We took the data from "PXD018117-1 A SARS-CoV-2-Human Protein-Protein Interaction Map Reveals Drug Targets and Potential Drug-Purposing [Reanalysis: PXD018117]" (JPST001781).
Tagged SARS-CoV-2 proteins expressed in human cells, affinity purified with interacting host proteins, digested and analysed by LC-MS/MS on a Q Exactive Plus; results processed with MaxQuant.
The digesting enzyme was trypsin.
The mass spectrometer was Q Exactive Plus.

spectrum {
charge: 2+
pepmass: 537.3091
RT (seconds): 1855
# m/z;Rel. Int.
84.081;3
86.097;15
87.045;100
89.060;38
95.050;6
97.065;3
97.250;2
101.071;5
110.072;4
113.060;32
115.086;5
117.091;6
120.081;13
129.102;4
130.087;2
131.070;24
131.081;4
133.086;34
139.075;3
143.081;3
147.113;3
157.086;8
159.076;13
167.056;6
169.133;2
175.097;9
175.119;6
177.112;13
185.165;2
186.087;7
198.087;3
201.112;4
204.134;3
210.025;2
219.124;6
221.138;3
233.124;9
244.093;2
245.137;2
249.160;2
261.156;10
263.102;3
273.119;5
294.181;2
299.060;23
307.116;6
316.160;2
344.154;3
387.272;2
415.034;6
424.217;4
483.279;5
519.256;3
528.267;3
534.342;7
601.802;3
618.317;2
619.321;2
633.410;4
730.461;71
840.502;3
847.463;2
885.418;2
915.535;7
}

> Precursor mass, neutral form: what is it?
Take the m/z, subtract 1.00728, multiply what remains by 2, and you get 1072.604 Da.

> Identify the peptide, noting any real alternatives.
ASGQPVFLVR [almost certain, 99%]

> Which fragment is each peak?
86.097 -> immonium L/I; 101.071 -> immonium Q; 120.081 -> immonium F; 131.081 -> a2; 159.076 -> b2; 175.119 -> y1; 198.087 -> b3-H2O; 273.119 -> internal SGQ; 316.160 -> a4; 344.154 -> b4; 387.272 -> y3; 534.342 -> y4; 633.410 -> y5; 730.461 -> y6; 915.535 -> y8

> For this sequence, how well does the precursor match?
A theoretical m/z of 537.3087 puts the error at +0.7 ppm.

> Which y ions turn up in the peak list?
y1, y3, y4, y5, y6 and y8.

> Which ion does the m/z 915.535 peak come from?
The peak at m/z 915.535 is y8: the last 8 residues (GQPVFLVR), charge 1+.

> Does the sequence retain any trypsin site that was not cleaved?
None present.